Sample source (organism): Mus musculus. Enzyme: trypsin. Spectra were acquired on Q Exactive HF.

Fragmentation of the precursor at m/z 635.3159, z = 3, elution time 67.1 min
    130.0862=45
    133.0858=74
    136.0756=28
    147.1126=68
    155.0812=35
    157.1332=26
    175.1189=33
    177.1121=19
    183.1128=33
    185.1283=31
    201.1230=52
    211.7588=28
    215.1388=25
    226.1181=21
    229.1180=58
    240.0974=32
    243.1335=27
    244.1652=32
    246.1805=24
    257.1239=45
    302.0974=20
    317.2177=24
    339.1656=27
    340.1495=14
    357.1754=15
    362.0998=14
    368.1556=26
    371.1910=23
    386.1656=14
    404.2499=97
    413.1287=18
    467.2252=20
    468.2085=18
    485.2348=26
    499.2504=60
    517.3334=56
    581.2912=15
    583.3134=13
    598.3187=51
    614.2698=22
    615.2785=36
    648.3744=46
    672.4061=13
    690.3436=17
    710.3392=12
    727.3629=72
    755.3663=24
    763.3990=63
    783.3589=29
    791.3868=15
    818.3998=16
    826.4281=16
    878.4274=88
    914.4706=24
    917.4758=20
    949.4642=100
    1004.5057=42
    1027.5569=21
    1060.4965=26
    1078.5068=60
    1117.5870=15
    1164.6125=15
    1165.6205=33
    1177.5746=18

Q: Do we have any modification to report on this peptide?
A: No, none to report.

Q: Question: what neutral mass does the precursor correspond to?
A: 1902.926 Da = 3 × (m/z − 1.00728).

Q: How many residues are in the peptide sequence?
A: 17 residues.

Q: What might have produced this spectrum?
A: {"IEQQVEVEADDMISAVK": "confident, 99%"}

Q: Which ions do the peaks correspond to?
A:
y1 147.1126
y2 246.1805
y3 317.2177
y4 404.2499
y5 517.3334
y6 648.3744
y7 763.3990
y8 878.4274
y9 949.4642
y10 1078.5068
y11 1177.5746
b2 243.1335
b3 371.1910
b4 499.2504
b5 598.3187
b6 727.3629
b7 826.4281
y1-17 130.0862
y10-18 1060.4965
b5-17 581.2912
b6-17 710.3392
a2 215.1388
int. IS-18 183.1128
int. IS 201.1230
int. VE 229.1180
int. QQ 257.1239
int. ADD 302.0974
int. QVE-18 339.1656
int. QVE 357.1754
int. DDM 362.0998
int. EQQ-18 368.1556
int. EQQ 386.1656
int. EQQV 485.2348

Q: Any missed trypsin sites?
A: No missed sites.

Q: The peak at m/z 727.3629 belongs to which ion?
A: The peak at m/z 727.3629 comes from b6, that is, the first 6 residues (IEQQVE), charge 1+.

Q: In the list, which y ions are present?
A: y1, y2, y3, y4, y5, y6, y7, y8, y9, y10 and y11.

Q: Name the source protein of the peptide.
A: Tyrosine-protein kinase BAZ1B (Baz1b, Q9Z277), residues 828 to 844.